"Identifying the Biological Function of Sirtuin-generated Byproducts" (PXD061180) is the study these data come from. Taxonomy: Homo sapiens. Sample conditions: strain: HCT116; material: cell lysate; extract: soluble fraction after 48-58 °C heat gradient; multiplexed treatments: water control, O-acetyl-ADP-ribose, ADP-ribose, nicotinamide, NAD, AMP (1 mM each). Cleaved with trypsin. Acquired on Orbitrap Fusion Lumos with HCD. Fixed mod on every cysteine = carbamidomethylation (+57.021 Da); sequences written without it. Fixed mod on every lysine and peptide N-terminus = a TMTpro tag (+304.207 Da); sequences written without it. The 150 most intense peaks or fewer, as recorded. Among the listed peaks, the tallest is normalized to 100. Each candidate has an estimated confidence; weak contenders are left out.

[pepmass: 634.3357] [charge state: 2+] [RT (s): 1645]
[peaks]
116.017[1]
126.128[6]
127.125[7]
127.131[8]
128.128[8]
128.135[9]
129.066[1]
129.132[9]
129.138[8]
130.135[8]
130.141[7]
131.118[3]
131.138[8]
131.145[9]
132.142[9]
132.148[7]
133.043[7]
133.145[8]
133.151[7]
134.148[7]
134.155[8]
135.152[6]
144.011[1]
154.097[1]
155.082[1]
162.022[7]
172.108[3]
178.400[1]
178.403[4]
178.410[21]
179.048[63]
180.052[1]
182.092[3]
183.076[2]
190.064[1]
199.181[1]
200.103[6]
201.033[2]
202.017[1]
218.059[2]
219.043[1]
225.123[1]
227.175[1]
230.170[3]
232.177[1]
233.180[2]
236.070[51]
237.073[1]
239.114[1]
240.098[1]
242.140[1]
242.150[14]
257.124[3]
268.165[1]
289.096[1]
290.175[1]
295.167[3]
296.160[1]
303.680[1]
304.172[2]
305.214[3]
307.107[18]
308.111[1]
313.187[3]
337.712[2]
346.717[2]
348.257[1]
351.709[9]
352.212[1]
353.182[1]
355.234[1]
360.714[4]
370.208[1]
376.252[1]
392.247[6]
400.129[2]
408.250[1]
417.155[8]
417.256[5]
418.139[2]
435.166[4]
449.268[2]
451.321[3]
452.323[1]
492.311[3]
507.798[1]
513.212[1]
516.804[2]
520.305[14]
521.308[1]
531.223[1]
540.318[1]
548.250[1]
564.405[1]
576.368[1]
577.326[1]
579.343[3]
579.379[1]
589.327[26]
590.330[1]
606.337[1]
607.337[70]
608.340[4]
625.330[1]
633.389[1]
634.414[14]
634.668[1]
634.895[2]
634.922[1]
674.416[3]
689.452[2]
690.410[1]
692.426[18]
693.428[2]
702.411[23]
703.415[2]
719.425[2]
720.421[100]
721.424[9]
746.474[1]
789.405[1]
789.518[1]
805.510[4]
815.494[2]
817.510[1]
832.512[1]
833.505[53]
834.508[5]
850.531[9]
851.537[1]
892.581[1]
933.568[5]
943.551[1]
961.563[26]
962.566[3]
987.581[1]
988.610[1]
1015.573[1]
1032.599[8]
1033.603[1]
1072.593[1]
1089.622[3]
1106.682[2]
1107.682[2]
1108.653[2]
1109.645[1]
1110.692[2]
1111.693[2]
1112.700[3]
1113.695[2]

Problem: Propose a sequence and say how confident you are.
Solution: SGASILQAGC
Confidence in the match: 0.99

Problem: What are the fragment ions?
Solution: [(179.048, "y(1)"), (236.070, "y(2)"), (307.107, "y(3)"), (435.166, "y(4)"), (548.250, "y(5)"), (392.247, "b(1)"), (449.268, "b(2)"), (520.305, "b(3)"), (607.337, "b(4)"), (720.421, "b(5)"), (833.505, "b(6)"), (961.563, "b(7)"), (1032.599, "b(8)"), (1089.622, "b(9)"), (218.059, "y(2)-18"), (289.096, "y(3)-18"), (417.155, "y(4)-18"), (418.139, "y(4)-17"), (531.223, "y(5)-17"), (589.327, "b(4)-18"), (702.411, "b(5)-18"), (815.494, "b(6)-18"), (943.551, "b(7)-18"), (1015.573, "b(8)-17"), (1072.593, "b(9)-17"), (492.311, "a(3)"), (579.343, "a(4)"), (692.426, "a(5)"), (805.510, "a(6)"), (933.568, "a(7)"), (625.330, "precursor-18^2"), (129.066, "GA internal"), (172.108, "QA-28 internal"), (199.181, "IL-28 internal"), (200.103, "QA internal"), (227.175, "IL internal"), (242.150, "LQ internal"), (257.124, "QAG internal"), (313.187, "LQA internal"), (355.234, "ILQ internal"), (370.208, "LQAG internal"), (133.043, "imm C(cam)"), (305.214, "cleaved tag"), (126.128, "reporter ion"), (127.125, "reporter ion"), (127.131, "reporter ion"), (128.128, "reporter ion"), (128.135, "reporter ion"), (129.132, "reporter ion"), (129.138, "reporter ion"), (130.135, "reporter ion"), (130.141, "reporter ion"), (131.138, "reporter ion"), (131.145, "reporter ion"), (132.142, "reporter ion"), (132.148, "reporter ion"), (133.145, "reporter ion"), (133.151, "reporter ion"), (134.148, "reporter ion"), (134.155, "reporter ion"), (135.152, "reporter ion"), (180.052, "y(1) M+1"), (237.073, "y(2) M+1"), (308.111, "y(3) M+1"), (521.308, "b(3) M+1"), (590.330, "b(4)-18 M+1"), (608.340, "b(4) M+1"), (693.428, "a(5) M+1"), (703.415, "b(5)-18 M+1"), (721.424, "b(5) M+1"), (834.508, "b(6) M+1"), (962.566, "b(7) M+1"), (1033.603, "b(8) M+1")]

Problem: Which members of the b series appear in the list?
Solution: b1, b2, b3, b4, b5, b6, b7, b8 and b9.

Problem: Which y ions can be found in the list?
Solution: y1, y2, y3, y4 and y5.

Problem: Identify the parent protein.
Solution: Thioredoxin reductase 1, cytoplasmic (TXNRD1, Q16881), residues 638 to 647.